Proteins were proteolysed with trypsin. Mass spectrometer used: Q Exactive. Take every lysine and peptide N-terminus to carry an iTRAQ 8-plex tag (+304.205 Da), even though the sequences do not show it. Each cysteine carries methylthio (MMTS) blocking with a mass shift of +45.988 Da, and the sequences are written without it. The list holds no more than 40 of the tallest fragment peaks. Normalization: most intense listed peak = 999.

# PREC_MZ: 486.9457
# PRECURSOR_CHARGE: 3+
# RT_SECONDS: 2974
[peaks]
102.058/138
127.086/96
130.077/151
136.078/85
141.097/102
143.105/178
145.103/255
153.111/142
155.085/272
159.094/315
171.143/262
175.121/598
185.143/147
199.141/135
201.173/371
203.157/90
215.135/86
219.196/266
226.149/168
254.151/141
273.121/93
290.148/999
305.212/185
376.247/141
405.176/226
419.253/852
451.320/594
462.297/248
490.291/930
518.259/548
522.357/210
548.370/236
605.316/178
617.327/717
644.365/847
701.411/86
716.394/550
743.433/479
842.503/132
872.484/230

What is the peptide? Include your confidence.
* NAPGVVVIDDR (secure)

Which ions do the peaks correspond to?
175.121 = y1 | 290.148 = y2 | 405.176 = y3 | 518.259 = y4 | 617.327 = y5 | 716.394 = y6 | 872.484 = y8 | 419.253 = b1 | 490.291 = b2 | 644.365 = b4 | 743.433 = b5 | 842.503 = b6 | 273.121 = y2-NH3 | 462.297 = a2 | 254.151 = PGV internal | 305.212 = whole tag

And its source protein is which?
aspartate-semialdehyde dehydrogenase (Lalb_Chr09g0330781, A0A6A4Q109, Lupinus albus), residues 308 to 318 (other genes whose proteins hold it: 3).

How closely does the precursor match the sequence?
Calculation gives m/z 486.9454, hence an error of +0.5 ppm.